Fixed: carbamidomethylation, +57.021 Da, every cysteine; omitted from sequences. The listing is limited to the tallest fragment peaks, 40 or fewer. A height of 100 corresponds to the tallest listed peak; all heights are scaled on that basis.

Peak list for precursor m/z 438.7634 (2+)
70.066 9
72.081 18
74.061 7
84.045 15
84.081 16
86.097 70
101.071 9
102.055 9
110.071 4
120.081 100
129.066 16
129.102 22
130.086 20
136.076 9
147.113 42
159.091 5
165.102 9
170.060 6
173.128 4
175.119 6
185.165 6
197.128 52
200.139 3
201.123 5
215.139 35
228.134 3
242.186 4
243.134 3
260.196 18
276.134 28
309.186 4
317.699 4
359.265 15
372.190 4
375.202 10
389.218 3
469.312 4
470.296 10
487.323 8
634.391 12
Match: EIFQVLK (0.99)
Modified residues: none
Taxon: Aliivibrio salmonicida
Order taken from the database: E1-I2
Matched peaks: 120.08 -> imm. F; 86.10 -> imm. L/I; 147.11 -> y1; 215.14 -> a2; 276.13 -> int FQ; 129.10 -> y1-H2O; 130.09 -> y1-NH3; 72.08 -> imm. V; 260.20 -> y2; 84.08 -> imm. K-NH3; 84.05 -> imm. E-H2O; 359.27 -> y3; 634.39 -> y5; 375.20 -> int FQV; 470.30 -> y4-NH3; 101.07 -> imm. Q; 102.06 -> a1; 487.32 -> y4; 309.19 -> y5-NH3++; 372.19 -> b3-H2O; 469.31 -> y4-H2O; 317.70 -> y5++; 242.19 -> y2-H2O; 200.14 -> int QV-CO; 243.13 -> b2; 228.13 -> int QV; 389.22 -> int IFQ

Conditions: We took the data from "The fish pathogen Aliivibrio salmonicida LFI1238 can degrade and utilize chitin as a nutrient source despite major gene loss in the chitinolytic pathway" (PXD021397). The origin of the sample is Aliivibrio salmonicida LFI1238. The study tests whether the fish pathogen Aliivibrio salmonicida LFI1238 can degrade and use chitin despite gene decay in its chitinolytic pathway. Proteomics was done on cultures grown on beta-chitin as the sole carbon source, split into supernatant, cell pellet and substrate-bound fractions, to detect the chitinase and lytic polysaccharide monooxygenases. Experimental condition: strain: LFI1238; medium: minimal medium with 1% beta-chitin as sole carbon source; time: mid-exponential phase. For digestion, trypsin was used. Setup: Q Exactive, HCD.